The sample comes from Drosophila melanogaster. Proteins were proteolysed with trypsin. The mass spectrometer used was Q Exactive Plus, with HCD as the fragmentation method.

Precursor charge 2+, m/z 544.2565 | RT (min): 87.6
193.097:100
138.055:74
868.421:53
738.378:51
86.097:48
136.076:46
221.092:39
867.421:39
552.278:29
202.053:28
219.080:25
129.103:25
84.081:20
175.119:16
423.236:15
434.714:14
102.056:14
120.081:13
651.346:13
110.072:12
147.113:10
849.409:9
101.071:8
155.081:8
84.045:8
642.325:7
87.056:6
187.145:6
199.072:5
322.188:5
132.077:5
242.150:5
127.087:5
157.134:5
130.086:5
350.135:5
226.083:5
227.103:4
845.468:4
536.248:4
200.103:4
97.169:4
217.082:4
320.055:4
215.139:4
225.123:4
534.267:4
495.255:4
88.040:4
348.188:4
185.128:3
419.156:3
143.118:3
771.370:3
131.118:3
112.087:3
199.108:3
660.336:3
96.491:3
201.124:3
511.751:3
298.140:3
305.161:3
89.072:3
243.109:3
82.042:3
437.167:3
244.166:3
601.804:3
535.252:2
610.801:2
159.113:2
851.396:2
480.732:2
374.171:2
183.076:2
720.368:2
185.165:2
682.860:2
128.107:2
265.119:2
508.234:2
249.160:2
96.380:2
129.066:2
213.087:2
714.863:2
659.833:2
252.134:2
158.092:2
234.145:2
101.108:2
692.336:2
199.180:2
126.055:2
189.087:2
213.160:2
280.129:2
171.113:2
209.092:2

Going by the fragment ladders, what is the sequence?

Charge 2+ and m/z 544.2565 put the neutral mass of the precursor at 1086.498 Da.

Start at 19.018 (water plus a proton) and follow the y series from the C-terminus:
y1 175.119: +156.101 = R
y2 322.188: +147.069 = F
y3 423.236: +101.048 = T
y4 552.278: +129.042 = E
y5 651.346: +99.068 = V
y6 738.378: +87.032 = S
y7 867.421: +129.043 = E
Mass difference, last y ion to MH+: 220.08 = a gap consistent with G + Y

Stepping through the b ions from the N-terminus, beginning from a proton (1.007):
b2 221.092: +220.085 = a gap consistent with G + Y
b3 350.135: +129.043 = E
b4 437.167: +87.032 = S

Sequence with mass gaps: {220.085}ESVETFR.

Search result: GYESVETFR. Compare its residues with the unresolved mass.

220.085: GY, 220.085 by calculation
The peptide's calculated mass is 1086.498 Da.

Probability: 0.99
Peak identities: 175.119 = y(1), 322.188 = y(2), 423.236 = y(3), 552.278 = y(4), 651.346 = y(5), 738.378 = y(6), 867.421 = y(7), 221.092 = b(2), 350.135 = b(3), 437.167 = b(4), 158.092 = y(1)-NH3, 305.161 = y(2)-NH3, 534.267 = y(4)-H2O, 720.368 = y(6)-H2O, 849.409 = y(7)-H2O, 419.156 = b(4)-H2O, 193.097 = a(2), 535.252 = precursor-H2O^2, 189.087 = int ES-CO, 199.072 = int ES-H2O, 217.082 = int ES, 84.045 = immonium E-H2O, 102.056 = immonium E, 112.087 = immonium R-NH3, 120.081 = immonium F, 136.076 = immonium Y